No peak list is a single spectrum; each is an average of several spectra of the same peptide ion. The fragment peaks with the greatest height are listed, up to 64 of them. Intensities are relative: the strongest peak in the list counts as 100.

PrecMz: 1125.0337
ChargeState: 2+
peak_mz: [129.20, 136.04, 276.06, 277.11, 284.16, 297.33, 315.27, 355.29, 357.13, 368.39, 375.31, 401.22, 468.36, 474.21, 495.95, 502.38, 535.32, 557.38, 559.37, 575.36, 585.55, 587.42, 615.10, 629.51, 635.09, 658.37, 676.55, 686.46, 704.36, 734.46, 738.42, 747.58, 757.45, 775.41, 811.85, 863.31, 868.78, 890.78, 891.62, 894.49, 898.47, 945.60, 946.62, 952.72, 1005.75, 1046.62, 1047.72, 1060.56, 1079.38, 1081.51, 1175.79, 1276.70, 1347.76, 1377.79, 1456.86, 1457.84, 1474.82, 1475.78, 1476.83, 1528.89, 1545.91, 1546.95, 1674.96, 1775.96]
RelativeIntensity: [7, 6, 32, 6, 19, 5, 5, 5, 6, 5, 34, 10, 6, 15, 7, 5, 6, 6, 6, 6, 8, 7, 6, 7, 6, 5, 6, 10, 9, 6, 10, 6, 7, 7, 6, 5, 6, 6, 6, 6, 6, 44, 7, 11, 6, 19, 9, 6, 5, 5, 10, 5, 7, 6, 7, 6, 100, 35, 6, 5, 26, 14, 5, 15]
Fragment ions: 535.32 -> y5, 734.46 -> y7 +AQ, 945.60 -> y9 +PN, 1046.62 -> y10 +T, 1175.79 -> y11 +E, 1276.70 -> y12 +T, 1377.79 -> y13 +T, 1474.82 -> y14 +P, 1545.91 -> y15 +A, 1674.96 -> y16 +E, 1775.96 -> y17 +T, 276.06 -> b2 +DC[Carbamidomethyl], 375.31 -> b3 +V, 474.21 -> b4 +V, 575.36 -> b5 +T, 704.36 -> b6 +E, 775.41 -> b7 +A, 129.20 -> y1-H2O, 1456.86 -> y14-H2O, 1528.89 -> y15-NH3, 357.13 -> b3-H2O, 557.38 -> b5-H2O, 686.46 -> b6-H2O, 757.45 -> b7-H2O, 946.62 -> y9 iso1, 1047.72 -> y10 iso1, 1475.78 -> y14 iso1, 1546.95 -> y15 iso1
Rank 1: DC[Carbamidomethyl]VVTEAPTTETPNAQSTSIK
ID confidence: 99%
PTMs: carbamidomethylation on C2 | Chemical formula: C92H153N25O38S

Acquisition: Source species: Zea mays. The method of fragmentation was HCD. Fragment tolerance: 0.5 m/z.